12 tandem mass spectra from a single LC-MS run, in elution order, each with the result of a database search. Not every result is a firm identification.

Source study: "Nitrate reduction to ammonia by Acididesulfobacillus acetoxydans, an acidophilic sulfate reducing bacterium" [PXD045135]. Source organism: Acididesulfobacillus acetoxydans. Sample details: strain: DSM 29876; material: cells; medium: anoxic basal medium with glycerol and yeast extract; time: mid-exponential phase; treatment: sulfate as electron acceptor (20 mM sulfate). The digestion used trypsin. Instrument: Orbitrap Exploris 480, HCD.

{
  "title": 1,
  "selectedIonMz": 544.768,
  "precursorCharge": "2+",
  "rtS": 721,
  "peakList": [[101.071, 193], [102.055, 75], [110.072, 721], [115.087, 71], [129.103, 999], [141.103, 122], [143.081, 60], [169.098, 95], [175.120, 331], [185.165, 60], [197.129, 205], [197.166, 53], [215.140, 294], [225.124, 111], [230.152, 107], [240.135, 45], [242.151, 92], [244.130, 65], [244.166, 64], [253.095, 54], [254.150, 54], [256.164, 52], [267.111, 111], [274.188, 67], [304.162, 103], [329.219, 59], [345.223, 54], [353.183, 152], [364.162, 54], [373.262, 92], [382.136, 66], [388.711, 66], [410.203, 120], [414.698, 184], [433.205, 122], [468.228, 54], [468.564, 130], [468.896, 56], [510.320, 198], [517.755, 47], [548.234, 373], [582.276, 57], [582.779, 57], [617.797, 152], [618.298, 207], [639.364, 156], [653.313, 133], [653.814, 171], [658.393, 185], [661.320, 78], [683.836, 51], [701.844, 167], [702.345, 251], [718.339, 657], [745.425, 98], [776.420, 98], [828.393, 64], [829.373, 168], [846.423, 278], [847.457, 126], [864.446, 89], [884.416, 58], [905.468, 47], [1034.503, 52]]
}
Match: ELQGIDEER (99%)
Assignments:
  175.120 y1+
  304.162 y2+
  433.205 y3+
  548.234 y4+
  661.320 y5+
  718.339 y6+
  828.393 y7-H2O+
  829.373 y7-NH3+
  414.698 y7-H2O++
  225.124 b2-H2O+
  353.183 b3-H2O+
  410.203 b4-H2O+
  102.055 a1+
  215.140 a2+
  101.071 immonium Q
Probable co-eluting peptide: TKVLKDHEPEHPAAEEEHEHVVR/5 at m/z 544.08, with b2+ 230.152, y2+ 274.188, b3+ 329.219, y4+ 510.320, y5+ 639.364, y6+ 776.420, y7+ 905.468, y8+ 1034.503

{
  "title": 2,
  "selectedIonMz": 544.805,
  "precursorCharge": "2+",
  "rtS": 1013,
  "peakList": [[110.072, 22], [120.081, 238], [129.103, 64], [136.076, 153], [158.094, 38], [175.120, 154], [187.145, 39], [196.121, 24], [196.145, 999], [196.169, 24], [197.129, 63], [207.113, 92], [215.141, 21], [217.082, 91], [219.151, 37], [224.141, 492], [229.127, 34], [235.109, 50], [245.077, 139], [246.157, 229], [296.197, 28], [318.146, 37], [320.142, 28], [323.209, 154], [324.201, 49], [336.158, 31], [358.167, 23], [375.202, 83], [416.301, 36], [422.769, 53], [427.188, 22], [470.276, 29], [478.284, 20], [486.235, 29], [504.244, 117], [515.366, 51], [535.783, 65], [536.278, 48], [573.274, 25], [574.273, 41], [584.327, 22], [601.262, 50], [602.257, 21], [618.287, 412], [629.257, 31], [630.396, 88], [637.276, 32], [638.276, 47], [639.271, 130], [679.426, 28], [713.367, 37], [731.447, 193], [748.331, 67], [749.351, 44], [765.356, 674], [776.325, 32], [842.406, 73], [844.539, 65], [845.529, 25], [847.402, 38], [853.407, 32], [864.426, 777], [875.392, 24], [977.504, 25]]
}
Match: DELTDVKLR (90%)
Assignments:
  175.120 y1+
  416.301 y3+
  515.366 y4+
  630.396 y5+
  731.447 y6+
  844.539 y7+
  422.769 y7++
  245.077 b2+
  358.167 b3+
  158.094 y1-NH3+
  478.284 y8-H2O++
  217.082 a2+

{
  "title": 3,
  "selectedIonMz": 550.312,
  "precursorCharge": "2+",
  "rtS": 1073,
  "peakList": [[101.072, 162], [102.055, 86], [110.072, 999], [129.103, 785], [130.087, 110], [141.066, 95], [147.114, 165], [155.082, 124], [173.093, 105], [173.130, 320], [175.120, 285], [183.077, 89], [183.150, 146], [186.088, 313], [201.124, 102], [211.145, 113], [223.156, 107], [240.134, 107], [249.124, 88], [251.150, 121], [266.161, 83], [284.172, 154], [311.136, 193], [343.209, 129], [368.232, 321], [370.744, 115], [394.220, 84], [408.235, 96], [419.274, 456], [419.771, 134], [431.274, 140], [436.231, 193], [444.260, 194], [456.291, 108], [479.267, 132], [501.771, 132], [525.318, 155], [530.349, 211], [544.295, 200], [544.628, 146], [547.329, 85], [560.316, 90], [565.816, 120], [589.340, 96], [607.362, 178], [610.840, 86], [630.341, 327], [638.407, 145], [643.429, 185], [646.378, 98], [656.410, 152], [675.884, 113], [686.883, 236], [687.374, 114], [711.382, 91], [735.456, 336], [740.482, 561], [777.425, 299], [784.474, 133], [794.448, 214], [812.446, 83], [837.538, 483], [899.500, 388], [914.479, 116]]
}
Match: TVDQSLLPAR (90%)
Assignments:
  175.120 y1+
  343.209 y3+
  456.291 y4+
  656.410 y6+
  784.474 y7+
  899.500 y8+
  201.124 b2+
  638.407 y6-H2O+
  173.130 a2+
  101.072 immonium Q
Probable co-eluting peptide: ANLHILDHPLIQHK/3 at m/z 550.32, with y1+ 147.114, b2+ 186.088, y2+ 284.172, b4+ 436.231, y4+ 525.318, y6+ 735.456, b7+ 777.425

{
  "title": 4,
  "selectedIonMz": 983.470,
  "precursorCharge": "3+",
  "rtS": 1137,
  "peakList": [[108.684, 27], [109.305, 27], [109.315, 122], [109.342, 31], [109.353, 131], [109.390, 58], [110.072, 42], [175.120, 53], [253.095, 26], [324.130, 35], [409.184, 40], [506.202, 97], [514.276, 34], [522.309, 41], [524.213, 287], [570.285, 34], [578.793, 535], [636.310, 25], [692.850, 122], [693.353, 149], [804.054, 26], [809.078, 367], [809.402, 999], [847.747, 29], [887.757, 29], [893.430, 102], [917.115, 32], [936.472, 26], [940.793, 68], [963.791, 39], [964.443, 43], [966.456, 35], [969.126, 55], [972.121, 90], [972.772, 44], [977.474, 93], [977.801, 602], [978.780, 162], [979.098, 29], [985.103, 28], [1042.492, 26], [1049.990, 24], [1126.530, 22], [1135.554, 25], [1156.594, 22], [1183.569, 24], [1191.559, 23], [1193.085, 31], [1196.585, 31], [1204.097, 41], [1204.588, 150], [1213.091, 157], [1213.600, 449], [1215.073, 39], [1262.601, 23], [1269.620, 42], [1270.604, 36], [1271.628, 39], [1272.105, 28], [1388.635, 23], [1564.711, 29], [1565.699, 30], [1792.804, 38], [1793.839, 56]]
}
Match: EAAHDPQTVENTRDIDERGYEAIYR (90%)
Assignments:
  175.120 y1+
  522.309 y4+
  514.276 y8++
  1156.594 y9+
  578.793 y9++
  1271.628 y10+
  636.310 y10++
  692.850 y11++
  1213.091 y20++
  1270.604 y21++
  409.184 b4+
  524.213 b5+
  1564.711 b14+
  1792.804 b16+
  570.285 y9-NH3++
  1204.097 y20-H2O++
  1204.588 y20-NH3++
  506.202 b5-H2O+
  977.474 parent-H2O+++
  977.801 parent-NH3+++
  324.130 internal-AHD
  110.072 immonium H
  693.353 y11++ M+1

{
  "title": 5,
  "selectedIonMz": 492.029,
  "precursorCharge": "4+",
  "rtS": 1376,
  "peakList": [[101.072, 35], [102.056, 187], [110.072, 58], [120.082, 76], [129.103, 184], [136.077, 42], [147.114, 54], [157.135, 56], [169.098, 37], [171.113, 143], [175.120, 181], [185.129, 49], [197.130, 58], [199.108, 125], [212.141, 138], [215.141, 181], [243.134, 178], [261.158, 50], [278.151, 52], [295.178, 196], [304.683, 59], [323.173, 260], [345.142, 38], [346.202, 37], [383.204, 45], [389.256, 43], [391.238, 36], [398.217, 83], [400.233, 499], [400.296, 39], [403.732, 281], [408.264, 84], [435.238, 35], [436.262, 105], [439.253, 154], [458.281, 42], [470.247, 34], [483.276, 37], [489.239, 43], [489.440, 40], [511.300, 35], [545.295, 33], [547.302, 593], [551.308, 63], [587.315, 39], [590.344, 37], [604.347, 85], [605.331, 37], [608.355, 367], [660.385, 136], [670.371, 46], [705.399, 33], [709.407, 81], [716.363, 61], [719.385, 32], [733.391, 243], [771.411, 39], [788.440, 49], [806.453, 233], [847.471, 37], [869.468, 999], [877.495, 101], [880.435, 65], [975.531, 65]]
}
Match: KIFSQELEIAPTPLHNK (99%)
Assignments:
  147.114 y1+
  261.158 y2+
  398.217 y3+
  511.300 y4+
  608.355 y5+
  304.683 y5++
  709.407 y6+
  806.453 y7+
  403.732 y7++
  877.495 y8+
  439.253 y8++
  389.256 b3+
  604.347 b5+
  733.391 b6+
  975.531 b8+
  129.103 y1-H2O+
  346.202 y6-H2O++
  788.440 y7-H2O+
  551.308 y10-H2O++
  458.281 b4-H2O+
  587.315 b5-NH3+
  716.363 b6-NH3+
  670.371 b12-H2O++
  719.385 b13-NH3++
  705.399 a6+
  345.142 internal-SQE
  101.072 immonium Q
  102.056 immonium E
  110.072 immonium H
  120.082 immonium F

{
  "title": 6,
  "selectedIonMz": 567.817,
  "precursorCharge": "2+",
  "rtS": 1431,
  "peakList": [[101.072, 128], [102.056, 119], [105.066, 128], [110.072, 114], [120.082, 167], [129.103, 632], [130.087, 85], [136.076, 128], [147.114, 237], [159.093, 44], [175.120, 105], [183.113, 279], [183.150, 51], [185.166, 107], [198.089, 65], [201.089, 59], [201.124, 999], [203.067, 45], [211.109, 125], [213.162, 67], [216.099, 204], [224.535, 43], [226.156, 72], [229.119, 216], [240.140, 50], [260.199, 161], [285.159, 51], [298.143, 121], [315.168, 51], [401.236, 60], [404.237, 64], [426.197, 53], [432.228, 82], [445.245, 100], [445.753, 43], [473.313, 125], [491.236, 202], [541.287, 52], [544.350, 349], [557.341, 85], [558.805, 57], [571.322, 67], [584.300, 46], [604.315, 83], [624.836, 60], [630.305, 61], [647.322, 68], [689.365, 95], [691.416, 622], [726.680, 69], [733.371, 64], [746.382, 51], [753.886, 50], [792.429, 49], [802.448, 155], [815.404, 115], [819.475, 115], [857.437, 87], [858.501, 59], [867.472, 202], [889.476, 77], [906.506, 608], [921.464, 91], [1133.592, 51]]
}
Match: EVSQFANVLK (99%)
Assignments:
  147.114 y1+
  260.199 y2+
  473.313 y4+
  544.350 y5+
  691.416 y6+
  819.475 y7+
  906.506 y8+
  229.119 b2+
  129.103 y1-H2O+
  130.087 y1-NH3+
  802.448 y7-NH3+
  889.476 y8-NH3+
  445.245 y8-NH3++
  211.109 b2-H2O+
  298.143 b3-H2O+
  426.197 b4-H2O+
  102.056 a1+
  201.124 a2+
  558.805 parent-H2O++
  185.166 internal-VL-CO
  198.089 internal-SQ-H2O
  213.162 internal-VL
  216.099 internal-SQ
  285.159 internal-ANV
  315.168 internal-VSQ
  432.228 internal-FANV
  101.072 immonium Q
  120.082 immonium F

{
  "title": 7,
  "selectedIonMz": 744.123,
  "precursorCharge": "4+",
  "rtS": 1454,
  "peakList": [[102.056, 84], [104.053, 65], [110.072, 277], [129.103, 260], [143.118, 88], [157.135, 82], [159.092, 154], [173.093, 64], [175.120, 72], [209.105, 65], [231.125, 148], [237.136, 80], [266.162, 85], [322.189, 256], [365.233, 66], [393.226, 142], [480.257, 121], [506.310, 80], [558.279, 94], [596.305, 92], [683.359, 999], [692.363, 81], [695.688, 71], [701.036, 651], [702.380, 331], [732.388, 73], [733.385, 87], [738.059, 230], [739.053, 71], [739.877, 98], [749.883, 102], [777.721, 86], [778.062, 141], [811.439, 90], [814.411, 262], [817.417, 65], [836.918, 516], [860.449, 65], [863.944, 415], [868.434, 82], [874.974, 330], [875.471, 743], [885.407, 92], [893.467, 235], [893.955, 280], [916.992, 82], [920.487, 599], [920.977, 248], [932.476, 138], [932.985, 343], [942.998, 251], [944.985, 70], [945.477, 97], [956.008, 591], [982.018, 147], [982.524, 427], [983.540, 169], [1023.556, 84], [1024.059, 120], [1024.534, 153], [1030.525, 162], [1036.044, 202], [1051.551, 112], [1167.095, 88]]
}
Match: QGLTDQPYWVLPNHVHRDDPETTVR (90%)
Assignments:
  175.120 y1+
  702.380 y6+
  817.417 y7+
  836.918 y14++
  558.279 y14+++
  893.467 y15++
  942.998 y16++
  1036.044 y17++
  777.721 y19+++
  885.407 b8-H2O+
  739.877 parent-NH3++++
  102.056 immonium E
  110.072 immonium H
  159.092 immonium W
  778.062 y19+++ M+1

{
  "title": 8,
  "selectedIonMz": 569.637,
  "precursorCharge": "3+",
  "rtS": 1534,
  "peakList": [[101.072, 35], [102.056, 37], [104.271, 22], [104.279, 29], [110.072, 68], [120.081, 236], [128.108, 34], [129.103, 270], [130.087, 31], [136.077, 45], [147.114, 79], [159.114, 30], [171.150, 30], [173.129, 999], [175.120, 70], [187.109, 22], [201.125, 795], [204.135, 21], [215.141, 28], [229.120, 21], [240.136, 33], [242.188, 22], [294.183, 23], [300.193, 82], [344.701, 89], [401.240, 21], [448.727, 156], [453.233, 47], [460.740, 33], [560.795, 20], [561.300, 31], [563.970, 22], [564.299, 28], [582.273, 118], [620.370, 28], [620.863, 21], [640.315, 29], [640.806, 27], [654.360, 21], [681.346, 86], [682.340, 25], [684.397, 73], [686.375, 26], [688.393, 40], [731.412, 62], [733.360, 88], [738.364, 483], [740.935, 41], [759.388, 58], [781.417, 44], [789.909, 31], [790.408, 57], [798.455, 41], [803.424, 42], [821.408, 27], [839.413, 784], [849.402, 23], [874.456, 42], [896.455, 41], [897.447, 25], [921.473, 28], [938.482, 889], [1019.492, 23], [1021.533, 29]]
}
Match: no confident match
Part of the spectrum fits: TVVTGVEMFR/2 at m/z 569.80, with y1+ 175.120, b2+ 201.125, b3+ 300.193, b4+ 401.240, y4+ 582.273, b7+ 686.375, y6+ 738.364, y7+ 839.413, y8+ 938.482

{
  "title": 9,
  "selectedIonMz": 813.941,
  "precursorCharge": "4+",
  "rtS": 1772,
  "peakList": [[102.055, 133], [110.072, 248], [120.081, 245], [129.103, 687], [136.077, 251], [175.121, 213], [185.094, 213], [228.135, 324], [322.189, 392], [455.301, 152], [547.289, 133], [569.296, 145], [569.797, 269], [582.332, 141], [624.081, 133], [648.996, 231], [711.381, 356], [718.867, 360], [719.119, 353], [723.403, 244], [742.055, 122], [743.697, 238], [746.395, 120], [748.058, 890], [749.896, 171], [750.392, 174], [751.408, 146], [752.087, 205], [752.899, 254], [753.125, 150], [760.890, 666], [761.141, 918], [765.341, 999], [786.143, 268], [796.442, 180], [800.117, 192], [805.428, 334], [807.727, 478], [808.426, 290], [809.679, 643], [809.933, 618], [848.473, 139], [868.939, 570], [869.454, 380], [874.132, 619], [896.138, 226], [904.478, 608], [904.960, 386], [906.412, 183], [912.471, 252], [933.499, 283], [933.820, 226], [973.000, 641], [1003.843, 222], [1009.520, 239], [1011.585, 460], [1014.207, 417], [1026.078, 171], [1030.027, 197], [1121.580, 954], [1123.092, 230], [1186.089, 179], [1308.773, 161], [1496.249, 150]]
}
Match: KVQVINSLEPSIHALSDEELRDKTVEFR (90%)
Assignments:
  175.121 y1+
  322.189 y2+
  582.332 y9++
  711.381 y11++
  868.939 y14++
  904.478 y15++
  973.000 y16++
  648.996 y16+++
  1121.580 y19++
  748.058 y19+++
  1186.089 y20++
  933.499 y24+++
  455.301 b4+
  1011.585 b9+
  1308.773 b12+
  723.403 b13++
  809.679 parent-NH3++++
  102.055 immonium E
  110.072 immonium H
  120.081 immonium F
  809.933 parent-NH3++++ M+1

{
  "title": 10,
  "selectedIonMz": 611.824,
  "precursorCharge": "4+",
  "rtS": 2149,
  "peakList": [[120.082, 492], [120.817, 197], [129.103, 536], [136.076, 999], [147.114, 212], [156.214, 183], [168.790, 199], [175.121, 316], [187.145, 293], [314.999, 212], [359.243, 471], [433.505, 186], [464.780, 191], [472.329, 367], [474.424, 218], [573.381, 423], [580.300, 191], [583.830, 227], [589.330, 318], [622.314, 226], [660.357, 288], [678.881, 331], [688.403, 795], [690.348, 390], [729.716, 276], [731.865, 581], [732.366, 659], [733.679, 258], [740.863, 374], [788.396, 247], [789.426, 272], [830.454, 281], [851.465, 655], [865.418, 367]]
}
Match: RGNFFGADKISGETLYDTILAR (90%)
Assignments:
  175.121 y1+
  359.243 y3+
  472.329 y4+
  573.381 y5+
  688.403 y6+
  851.465 y7+
  622.314 b5+
  690.348 b13++
  740.863 b14++
  732.366 b7-H2O+
  731.865 b14-H2O++
  788.396 b15-H2O++
  120.082 immonium F
  136.076 immonium Y

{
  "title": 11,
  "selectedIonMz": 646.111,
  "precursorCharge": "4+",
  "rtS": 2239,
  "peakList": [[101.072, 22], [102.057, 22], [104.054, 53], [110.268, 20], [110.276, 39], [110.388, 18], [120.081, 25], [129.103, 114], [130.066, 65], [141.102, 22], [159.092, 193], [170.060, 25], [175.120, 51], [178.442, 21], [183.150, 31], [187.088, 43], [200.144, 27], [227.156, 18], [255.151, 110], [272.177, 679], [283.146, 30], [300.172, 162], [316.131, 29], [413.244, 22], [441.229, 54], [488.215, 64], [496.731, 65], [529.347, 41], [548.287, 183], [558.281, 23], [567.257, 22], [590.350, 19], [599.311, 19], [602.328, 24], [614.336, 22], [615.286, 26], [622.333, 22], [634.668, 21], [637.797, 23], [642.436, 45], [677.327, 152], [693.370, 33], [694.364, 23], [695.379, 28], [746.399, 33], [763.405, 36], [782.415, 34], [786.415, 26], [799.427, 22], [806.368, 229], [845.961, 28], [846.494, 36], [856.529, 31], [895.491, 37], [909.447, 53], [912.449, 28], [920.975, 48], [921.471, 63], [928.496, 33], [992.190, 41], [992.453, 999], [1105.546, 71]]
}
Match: AATKSGPLGEFRPVNAEDVLQILR (90%)
Assignments:
  175.120 y1+
  529.347 y4+
  642.436 y5+
  856.529 y7+
  928.496 y16++
  763.405 b15++
  920.975 b18++
  599.311 b12-H2O++
  912.449 b18-NH3++
  101.072 immonium Q
  102.057 immonium E
  120.081 immonium F
  921.471 b18++ M+1
Probable co-eluting peptide: WIWEEPFER/2 at m/z 646.31, with b2+ 300.172, y4+ 548.287, y5+ 677.327, y6+ 806.368, y7+ 992.453

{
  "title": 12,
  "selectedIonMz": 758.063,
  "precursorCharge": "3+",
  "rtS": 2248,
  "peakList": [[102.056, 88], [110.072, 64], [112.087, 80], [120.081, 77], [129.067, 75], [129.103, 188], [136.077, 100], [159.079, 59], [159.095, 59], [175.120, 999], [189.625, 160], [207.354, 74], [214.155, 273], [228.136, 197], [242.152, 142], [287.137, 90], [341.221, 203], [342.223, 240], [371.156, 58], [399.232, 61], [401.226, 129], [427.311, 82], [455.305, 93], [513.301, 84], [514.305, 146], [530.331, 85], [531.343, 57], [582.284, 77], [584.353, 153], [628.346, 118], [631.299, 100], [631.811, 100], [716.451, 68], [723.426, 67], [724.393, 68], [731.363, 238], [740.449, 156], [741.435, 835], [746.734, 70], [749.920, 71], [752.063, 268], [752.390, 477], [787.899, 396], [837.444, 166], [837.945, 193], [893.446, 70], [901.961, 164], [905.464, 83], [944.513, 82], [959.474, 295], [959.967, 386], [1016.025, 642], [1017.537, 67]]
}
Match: QILDEVITVGNEEALEMGRR (90%)
Assignments:
  175.120 y1+
  631.299 y11++
  731.363 y13++
  787.899 y14++
  837.444 y15++
  901.961 y16++
  959.474 y17++
  1016.025 y18++
  242.152 b2+
  893.446 y16-NH3++
  582.284 b5-NH3+
  214.155 a2+
  752.063 parent-H2O+++
  752.390 parent-NH3+++
  102.056 immonium E
  112.087 immonium R-NH3
  837.945 y15++ M+1
  959.967 y17++ M+1